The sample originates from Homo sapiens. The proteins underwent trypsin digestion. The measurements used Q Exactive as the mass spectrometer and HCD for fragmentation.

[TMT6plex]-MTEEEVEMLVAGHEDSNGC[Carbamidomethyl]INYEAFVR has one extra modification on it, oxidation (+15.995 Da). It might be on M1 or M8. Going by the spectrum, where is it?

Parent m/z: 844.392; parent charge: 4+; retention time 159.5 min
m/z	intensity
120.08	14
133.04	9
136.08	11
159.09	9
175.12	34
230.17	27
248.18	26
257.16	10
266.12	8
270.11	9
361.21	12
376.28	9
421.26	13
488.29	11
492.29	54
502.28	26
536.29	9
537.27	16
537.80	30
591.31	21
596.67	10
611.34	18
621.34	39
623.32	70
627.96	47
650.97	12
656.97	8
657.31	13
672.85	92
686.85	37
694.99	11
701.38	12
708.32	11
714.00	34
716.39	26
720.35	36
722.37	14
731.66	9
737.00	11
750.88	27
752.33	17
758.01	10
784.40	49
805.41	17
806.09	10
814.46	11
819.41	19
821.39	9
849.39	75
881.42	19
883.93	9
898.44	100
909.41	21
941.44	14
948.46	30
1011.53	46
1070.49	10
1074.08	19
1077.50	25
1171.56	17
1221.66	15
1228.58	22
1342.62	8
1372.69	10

Supporting ion data: b4 at 720.35, b5 at 849.39 and b6 at 948.46. Fit: M8, not M1. The site is M8, and the peptide is written [TMT6plex]-MTEEEVEM[Oxidation]LVAGHEDSNGC[Carbamidomethyl]INYEAFVR.

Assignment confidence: 90%
Peak annotations: immonium F at 120.08 | immonium C(cam) at 133.04 | immonium Y at 136.08 | y1 at 175.12 | whole tag at 230.17 | y2-NH3 at 257.16 | int. AGH at 266.12 | b1 at 361.21 | y3 at 421.26 | y4 at 492.29 | b3 at 591.31 | y5 at 621.34 | b4 at 720.35 | y6 at 784.40 | a5 at 821.39 | b5 at 849.39 | y7-NH3 at 881.42 | y7 at 898.44 | b6 at 948.46 | y8 at 1011.53 | b7 at 1077.50 | y9 at 1171.56 | y10 at 1228.58 | y11 at 1342.62 | b10-CH4SO at 1372.69